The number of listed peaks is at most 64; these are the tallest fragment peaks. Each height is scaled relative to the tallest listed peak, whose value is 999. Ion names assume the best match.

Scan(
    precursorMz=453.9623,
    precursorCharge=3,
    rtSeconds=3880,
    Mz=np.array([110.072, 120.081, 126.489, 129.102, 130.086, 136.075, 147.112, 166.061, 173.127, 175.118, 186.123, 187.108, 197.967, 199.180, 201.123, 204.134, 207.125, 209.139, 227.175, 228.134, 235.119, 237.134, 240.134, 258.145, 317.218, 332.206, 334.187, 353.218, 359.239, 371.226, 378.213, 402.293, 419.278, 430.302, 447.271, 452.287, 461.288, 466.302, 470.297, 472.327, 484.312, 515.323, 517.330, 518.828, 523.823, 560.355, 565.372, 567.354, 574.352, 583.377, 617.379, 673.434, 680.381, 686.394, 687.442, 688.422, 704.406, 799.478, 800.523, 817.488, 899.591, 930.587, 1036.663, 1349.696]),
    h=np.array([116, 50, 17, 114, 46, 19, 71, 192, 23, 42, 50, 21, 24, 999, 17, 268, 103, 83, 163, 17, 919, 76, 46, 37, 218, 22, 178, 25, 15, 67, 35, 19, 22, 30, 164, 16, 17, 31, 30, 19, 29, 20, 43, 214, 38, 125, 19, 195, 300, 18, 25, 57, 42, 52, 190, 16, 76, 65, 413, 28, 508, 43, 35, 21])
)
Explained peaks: 147.112 = y1, 204.134 = y2, 317.218 = y3, 430.302 = y4, 517.330 = y5, 574.352 = y6, 687.442 = y7, 800.523 = y8, 899.591 = y9, 1036.663 = y10, 518.828 = y10++, 567.354 = y11++, 227.175 = b2, 461.288 = b4, 560.355 = b5, 673.434 = b6, 930.587 = b9, 129.102 = y1-H2O, 130.086 = y1-NH3, 186.123 = y2-H2O, 187.108 = y2-NH3, 199.180 = a2, 173.127 = internal SI-CO, 201.123 = internal SI, 207.125 = internal PH-CO, 209.139 = internal HV-CO, 235.119 = internal PH, 237.134 = internal HV, 240.134 = internal IGS-H2O, 258.145 = internal IGS, 334.187 = internal PHV, 371.226 = internal LIGS, 447.271 = internal IPHV, 617.379 = internal PHVLIG, 110.072 = immonium H
Suggested sequence: LIPHVLIGSIIGK
Estimated confidence: 99%
Calculated monoisotopic mass: 1358.8650 Da; Mass error: +0.1 ppm; Bond coverage: 11 of 12; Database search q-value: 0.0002; Protein's organism: Sordaria macrospora; Observed mass: 1358.865 Da; Specificity: one end was not made by the enzyme

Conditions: Sample: Sordaria macrospora. The peptides result from digestion with trypsin.